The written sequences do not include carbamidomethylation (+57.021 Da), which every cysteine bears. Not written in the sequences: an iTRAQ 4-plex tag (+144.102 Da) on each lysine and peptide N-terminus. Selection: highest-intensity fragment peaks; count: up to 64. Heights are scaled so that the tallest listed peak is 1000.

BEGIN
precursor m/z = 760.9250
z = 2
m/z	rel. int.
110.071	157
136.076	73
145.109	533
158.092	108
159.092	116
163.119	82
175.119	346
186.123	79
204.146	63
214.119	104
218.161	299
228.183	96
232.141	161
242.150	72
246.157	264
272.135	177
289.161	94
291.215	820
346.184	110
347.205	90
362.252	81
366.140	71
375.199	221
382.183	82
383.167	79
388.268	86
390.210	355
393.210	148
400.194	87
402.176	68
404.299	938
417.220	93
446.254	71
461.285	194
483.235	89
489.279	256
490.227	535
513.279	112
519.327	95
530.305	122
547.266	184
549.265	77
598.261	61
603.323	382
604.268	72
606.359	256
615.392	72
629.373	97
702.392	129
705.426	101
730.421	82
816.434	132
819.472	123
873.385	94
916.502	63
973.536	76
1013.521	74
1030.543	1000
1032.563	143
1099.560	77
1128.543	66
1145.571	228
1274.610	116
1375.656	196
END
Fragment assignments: 145.11 intact tag, 204.15 a1, 232.14 b1, 291.22 y1, 390.21 b3, 404.30 y2, 461.29 a4, 489.28 b4, 519.33 y3, 603.32 b5, 606.36 y4, 702.39 b6, 705.43 y5, 816.43 b7, 819.47 y6, 1099.56 b10-H2O
Candidates: {"STGVNVNVSDLK": "99%"}
Mods: only the fixed ones
Formula: C59[13C]6H113N17[15N]2O22
Calculated mass: 1519.8450 Da
Explained intensity: 40%
Bonds covered: 10 of 11
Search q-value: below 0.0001
Protein: Lysophospholipase D GDPD1 (Gdpd1, Q9CRY7)
Residues: 94-105
Order not fixed by the main ion series: T2-G3

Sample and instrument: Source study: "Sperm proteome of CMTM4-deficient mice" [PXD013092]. Organism: Mus musculus. Recorded for this sample: material: sperm; itraq mix: Cmtm4 knockout and wild type. Protein cleavage by trypsin. Instrument of acquisition: Q Exactive.